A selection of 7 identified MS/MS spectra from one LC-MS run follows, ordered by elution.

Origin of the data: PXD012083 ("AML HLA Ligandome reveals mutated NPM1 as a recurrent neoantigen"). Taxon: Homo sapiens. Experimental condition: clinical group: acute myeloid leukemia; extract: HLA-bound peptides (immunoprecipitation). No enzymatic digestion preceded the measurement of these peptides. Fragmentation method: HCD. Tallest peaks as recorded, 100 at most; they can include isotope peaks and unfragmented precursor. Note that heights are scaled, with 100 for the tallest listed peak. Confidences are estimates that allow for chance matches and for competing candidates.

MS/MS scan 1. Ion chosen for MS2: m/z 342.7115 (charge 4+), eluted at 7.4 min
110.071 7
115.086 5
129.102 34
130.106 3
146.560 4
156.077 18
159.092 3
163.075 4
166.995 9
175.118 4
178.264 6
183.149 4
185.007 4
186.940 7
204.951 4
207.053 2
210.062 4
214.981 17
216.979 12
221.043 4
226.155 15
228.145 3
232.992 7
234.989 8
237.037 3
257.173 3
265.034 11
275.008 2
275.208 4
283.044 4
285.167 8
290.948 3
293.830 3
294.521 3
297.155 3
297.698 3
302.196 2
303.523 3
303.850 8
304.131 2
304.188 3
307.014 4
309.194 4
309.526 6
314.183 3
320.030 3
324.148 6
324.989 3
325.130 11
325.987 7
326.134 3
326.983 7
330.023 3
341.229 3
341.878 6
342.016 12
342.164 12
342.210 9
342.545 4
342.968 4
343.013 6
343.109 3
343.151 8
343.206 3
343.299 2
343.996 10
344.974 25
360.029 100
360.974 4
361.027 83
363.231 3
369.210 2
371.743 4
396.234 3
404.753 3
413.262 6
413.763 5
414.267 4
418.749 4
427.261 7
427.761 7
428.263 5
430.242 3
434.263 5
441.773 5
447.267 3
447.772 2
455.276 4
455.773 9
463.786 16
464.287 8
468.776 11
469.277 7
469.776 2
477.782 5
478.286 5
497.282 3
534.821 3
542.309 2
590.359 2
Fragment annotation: 478.286 y9^2, 228.145 b2, 285.167 b3, 413.262 b4, 363.231 b7^2, 427.261 b8^2, 477.782 b9^2, 590.359 b11^2, 396.234 b4-NH3, 418.749 b8-NH3^2, 468.776 b9-H2O^2, 257.173 a3, 427.761 b8^2 iso1, 428.263 b8^2 iso2, 469.277 b9-H2O^2 iso1, 469.776 b9-H2O^2 iso2
Candidates:
* RAGKVRGQTPKVA, 90%
Monoisotopic mass: 1366.8157 Da

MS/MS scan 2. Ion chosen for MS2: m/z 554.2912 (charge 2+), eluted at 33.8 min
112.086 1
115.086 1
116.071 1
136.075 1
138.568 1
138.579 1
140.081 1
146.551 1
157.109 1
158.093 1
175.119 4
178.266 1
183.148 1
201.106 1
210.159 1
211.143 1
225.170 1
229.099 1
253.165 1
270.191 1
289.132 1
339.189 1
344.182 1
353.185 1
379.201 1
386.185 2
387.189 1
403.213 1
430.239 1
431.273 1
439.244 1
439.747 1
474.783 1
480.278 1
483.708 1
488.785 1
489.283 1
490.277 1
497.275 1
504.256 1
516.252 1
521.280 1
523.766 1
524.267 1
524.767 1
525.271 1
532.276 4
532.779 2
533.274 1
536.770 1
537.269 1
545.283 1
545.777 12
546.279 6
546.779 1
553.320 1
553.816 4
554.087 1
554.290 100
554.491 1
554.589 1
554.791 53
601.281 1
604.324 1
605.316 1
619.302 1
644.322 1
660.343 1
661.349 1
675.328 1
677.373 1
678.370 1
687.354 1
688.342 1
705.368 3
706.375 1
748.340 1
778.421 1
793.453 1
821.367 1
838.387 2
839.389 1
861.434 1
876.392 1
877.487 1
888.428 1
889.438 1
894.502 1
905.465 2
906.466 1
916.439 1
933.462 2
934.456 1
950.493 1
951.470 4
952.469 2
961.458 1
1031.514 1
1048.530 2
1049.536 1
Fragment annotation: 175.119 y1, 403.213 y3, 504.256 y4, 675.328 y6, 838.387 y7, 951.470 y8, 270.191 b2, 490.277 b4, 604.324 b5, 705.368 b6, 353.185 b6^2, 933.462 b8, 157.109 y1-H2O, 158.093 y1-NH3, 289.132 y2-NH3, 386.185 y3-NH3, 601.281 y5-NH3, 821.367 y7-NH3, 253.165 b2-NH3, 687.354 b6-H2O, 688.342 b6-NH3, 344.182 b6-H2O^2, 916.439 b8-NH3, 677.373 a6, 905.465 a8, 545.283 p-H2O^2, 545.777 p-NH3^2, 554.290 p^2, 201.106 internal PM-CO, 229.099 internal PM, 112.086 imm. R-NH3, 136.075 imm. Y, 387.189 y3-NH3 iso1, 546.279 p-NH3^2 iso1, 546.779 p-NH3^2 iso2, 554.791 p^2 iso1, 678.370 a6 iso1, 706.375 b6 iso1, 839.389 y7 iso1, 906.466 a8 iso1, 952.469 y8 iso1
Candidates:
* RLYGNTPMR, 99%
Monoisotopic mass: 1106.5655 Da

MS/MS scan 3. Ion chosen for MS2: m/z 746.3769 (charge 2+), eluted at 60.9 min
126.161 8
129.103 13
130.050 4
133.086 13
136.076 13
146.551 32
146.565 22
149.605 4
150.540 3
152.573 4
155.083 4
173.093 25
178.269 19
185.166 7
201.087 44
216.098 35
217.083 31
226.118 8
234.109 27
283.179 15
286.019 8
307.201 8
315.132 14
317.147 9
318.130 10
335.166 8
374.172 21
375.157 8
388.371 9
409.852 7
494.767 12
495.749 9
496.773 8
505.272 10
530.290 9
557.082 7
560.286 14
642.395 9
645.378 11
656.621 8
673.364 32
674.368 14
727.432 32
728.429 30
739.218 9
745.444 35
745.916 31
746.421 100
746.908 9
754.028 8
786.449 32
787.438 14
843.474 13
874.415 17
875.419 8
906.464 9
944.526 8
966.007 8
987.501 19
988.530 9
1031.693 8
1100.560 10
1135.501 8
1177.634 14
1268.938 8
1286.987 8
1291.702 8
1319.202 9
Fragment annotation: 234.109 y2, 505.272 y5, 1177.634 y11, 201.087 b2, 315.132 b3, 874.415 b8, 987.501 b9, 1100.560 b10, 216.098 y2-H2O, 217.083 y2-NH3, 317.147 y3-H2O, 318.130 y3-NH3, 374.172 y4-H2O, 375.157 y4-NH3, 173.093 a2, 283.179 internal PGK, 560.286 internal PGKYN, 136.076 imm. Y, 875.419 b8 iso1
Candidates:
* AENPGKYNILGTNT, 90%
Monoisotopic mass: 1490.7365 Da

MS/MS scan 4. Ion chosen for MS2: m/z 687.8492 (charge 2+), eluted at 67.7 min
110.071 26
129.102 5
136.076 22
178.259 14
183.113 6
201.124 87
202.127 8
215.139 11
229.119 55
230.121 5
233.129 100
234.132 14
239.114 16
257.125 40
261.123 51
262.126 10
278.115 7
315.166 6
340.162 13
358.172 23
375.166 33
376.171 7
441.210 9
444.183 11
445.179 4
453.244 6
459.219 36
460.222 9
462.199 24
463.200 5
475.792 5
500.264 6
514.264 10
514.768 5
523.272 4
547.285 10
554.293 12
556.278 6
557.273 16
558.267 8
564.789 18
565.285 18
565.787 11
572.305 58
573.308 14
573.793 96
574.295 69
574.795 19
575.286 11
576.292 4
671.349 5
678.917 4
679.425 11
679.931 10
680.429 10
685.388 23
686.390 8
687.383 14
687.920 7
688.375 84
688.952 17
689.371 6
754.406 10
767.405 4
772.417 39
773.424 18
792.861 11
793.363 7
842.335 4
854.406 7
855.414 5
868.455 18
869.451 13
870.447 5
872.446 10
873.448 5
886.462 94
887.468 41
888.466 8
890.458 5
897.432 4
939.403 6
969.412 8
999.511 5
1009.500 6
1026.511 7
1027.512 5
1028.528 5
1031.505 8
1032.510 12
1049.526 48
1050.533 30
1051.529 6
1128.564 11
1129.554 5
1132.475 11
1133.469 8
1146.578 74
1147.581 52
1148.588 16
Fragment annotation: 257.125 y2, 358.172 y3, 459.219 y4, 572.305 y5, 685.388 y6, 772.417 y7, 886.462 y8, 1049.526 y9, 1146.578 y10, 573.793 y10^2, 229.119 b2, 239.114 y2-H2O, 340.162 y3-H2O, 441.210 y4-H2O, 554.293 y5-H2O, 754.406 y7-H2O, 868.455 y8-H2O, 1128.564 y10-H2O, 564.789 y10-H2O^2, 999.511 b9-H2O, 201.124 a2, 215.139 internal LT, 233.129 internal PY-CO, 261.123 internal PY, 278.115 internal YN, 315.166 internal NSI, 375.166 internal PYN, 453.244 internal LTTH, 462.199 internal PYNS, 575.286 internal PYNSI, 110.071 imm. H, 136.076 imm. Y, 202.127 a2 iso1, 230.121 b2 iso1, 234.132 internal PY-CO iso1, 262.126 internal PY iso1, 376.171 internal PYN iso1, 460.222 y4 iso1, 463.200 internal PYNS iso1, 565.285 y10-H2O^2 iso1, 565.787 y10-H2O^2 iso2, 573.308 y5 iso1, 574.295 y10^2 iso1, 574.795 y10^2 iso2, 576.292 internal PYNSI iso1, 686.390 y6 iso1, 773.424 y7 iso1, 869.451 y8-H2O iso1, 870.447 y8-H2O iso2, 887.468 y8 iso1, 888.466 y8 iso2, 1050.533 y9 iso1, 1051.529 y9 iso2, 1147.581 y10 iso1, 1148.588 y10 iso2
Candidates:
* VEPYNSILTTHT, 99%
Monoisotopic mass: 1373.6827 Da

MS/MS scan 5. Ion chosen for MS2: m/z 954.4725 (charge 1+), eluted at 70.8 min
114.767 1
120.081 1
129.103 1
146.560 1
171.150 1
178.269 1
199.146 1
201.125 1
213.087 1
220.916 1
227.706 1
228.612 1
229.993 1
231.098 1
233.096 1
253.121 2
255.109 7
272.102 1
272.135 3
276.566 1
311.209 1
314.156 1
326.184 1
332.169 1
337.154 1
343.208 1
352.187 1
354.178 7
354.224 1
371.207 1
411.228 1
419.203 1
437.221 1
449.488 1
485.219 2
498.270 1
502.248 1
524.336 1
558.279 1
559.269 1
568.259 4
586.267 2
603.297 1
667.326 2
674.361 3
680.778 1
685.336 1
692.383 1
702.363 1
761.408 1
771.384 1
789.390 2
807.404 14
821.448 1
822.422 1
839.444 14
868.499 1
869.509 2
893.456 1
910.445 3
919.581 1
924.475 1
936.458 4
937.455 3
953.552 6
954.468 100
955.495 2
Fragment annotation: 253.121 y2, 352.187 y3, 839.444 y7, 272.135 b2, 371.207 b3, 502.248 b4, 603.297 b5, 702.363 b6, 789.390 b7, 821.448 y7-H2O, 822.422 y7-NH3, 485.219 b4-NH3, 586.267 b5-NH3, 685.336 b6-NH3, 771.384 b7-H2O, 343.208 a3, 936.458 p-H2O, 954.468 p, 120.081 imm. F, 937.455 p-H2O iso1
Candidates:
* DRVMTVSF, 99%
Monoisotopic mass: 953.4641 Da

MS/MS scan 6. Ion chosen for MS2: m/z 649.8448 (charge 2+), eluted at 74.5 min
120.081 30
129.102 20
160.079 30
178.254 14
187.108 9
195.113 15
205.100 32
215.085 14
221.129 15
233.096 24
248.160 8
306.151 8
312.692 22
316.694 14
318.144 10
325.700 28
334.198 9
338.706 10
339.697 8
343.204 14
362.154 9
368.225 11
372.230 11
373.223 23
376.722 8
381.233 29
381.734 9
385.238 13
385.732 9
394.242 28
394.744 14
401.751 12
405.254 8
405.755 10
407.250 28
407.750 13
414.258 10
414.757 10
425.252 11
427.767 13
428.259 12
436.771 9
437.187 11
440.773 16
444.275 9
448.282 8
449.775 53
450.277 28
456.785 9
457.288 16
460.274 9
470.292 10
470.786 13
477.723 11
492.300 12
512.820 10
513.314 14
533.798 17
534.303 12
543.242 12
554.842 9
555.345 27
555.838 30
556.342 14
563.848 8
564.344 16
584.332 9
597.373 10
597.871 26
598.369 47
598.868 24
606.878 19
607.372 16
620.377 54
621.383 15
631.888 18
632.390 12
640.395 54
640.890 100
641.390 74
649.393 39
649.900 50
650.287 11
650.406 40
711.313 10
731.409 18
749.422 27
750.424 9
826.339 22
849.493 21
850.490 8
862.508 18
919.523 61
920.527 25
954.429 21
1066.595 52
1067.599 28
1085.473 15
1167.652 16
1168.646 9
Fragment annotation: 248.160 y2, 620.377 y5, 749.422 y6, 862.508 y7, 919.523 y8, 460.274 y8^2, 1066.595 y9, 533.798 y9^2, 1167.652 y10, 584.332 y10^2, 233.096 b2, 437.187 b4, 129.102 y1-H2O, 731.409 y6-H2O, 215.085 b2-H2O, 362.154 b3-H2O, 205.100 a2, 373.223 internal PFK, 120.081 imm. F, 534.303 y9^2 iso1, 621.383 y5 iso1, 750.424 y6 iso1, 920.527 y8 iso1, 1067.599 y9 iso1, 1168.646 y10 iso1
Candidates:
* MTFGIEPFKTK, 99%
Monoisotopic mass: 1297.6740 Da

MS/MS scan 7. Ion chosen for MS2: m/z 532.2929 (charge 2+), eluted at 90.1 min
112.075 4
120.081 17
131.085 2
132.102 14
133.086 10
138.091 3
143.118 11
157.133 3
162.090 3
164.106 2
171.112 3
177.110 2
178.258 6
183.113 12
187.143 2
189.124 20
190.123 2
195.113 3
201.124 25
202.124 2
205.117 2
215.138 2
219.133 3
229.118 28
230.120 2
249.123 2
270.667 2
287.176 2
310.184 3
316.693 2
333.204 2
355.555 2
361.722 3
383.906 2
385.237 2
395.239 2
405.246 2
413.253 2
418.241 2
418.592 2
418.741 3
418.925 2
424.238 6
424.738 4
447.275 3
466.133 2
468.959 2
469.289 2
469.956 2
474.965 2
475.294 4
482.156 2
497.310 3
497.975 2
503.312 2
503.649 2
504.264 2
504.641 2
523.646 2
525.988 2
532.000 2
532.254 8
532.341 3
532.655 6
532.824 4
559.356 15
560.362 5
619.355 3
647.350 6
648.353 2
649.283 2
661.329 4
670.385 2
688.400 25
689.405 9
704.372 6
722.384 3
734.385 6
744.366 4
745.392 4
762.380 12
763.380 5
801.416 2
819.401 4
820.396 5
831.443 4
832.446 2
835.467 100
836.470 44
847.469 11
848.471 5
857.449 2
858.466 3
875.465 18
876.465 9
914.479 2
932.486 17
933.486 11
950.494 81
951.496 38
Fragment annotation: 132.102 y1, 189.124 y2, 559.356 y5, 688.400 y6, 835.467 y7, 418.241 y7^2, 950.494 y8, 229.118 b2, 661.329 b5, 762.380 b6, 875.465 b7, 932.486 b8, 171.112 y2-H2O, 670.385 y6-H2O, 744.366 b6-H2O, 857.449 b7-H2O, 914.479 b8-H2O, 201.124 a2, 734.385 a6, 847.469 a7, 187.143 internal TL-CO, 215.138 internal TL, 120.081 imm. F, 202.124 a2 iso1, 230.120 b2 iso1, 560.362 y5 iso1, 689.405 y6 iso1, 763.380 b6 iso1, 836.470 y7 iso1, 848.471 a7 iso1, 876.465 b7 iso1, 933.486 b8 iso1, 951.496 y8 iso1
Candidates:
* LDFERTLGL, 99%
Monoisotopic mass: 1062.5710 Da